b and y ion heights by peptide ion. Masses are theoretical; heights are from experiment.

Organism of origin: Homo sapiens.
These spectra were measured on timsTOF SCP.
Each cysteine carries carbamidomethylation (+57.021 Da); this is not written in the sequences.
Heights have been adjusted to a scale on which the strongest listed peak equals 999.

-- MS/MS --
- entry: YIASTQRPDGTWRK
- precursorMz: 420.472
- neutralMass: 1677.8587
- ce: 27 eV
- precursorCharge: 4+
277.155  349 b2
303.214  372 y2
324.185  395 y5++
430.225  593 y7++
489.293  999 y3
508.275  662 y8++
572.305  877 y9++
622.828  651 y10++
647.362  389 y5
664.330  459 b6
666.344  697 y11++
701.863  709 y12++
762.389  267 y6
859.442  685 y7

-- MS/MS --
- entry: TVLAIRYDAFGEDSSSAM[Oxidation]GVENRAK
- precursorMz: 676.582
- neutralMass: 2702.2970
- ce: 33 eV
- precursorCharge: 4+
387.217  999 y7++
617.337  639 y5
626.801  969 y12++
716.405  839 y6
773.426  330 y7
1003.557  230 b9
1252.595  609 y12

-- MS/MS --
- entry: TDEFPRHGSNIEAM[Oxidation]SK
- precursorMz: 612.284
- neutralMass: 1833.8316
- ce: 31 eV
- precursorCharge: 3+
346.124  634 b3
381.180  484 y3
452.217  721 y4
493.193  476 b4
514.233  928 b9++
571.255  444 b10++
581.260  809 y5
590.246  611 b5
623.304  824 y11++
671.830  896 y12++
727.837  943 b13++
808.387  468 y7
809.886  999 y14++
867.399  602 y15++
883.406  880 b7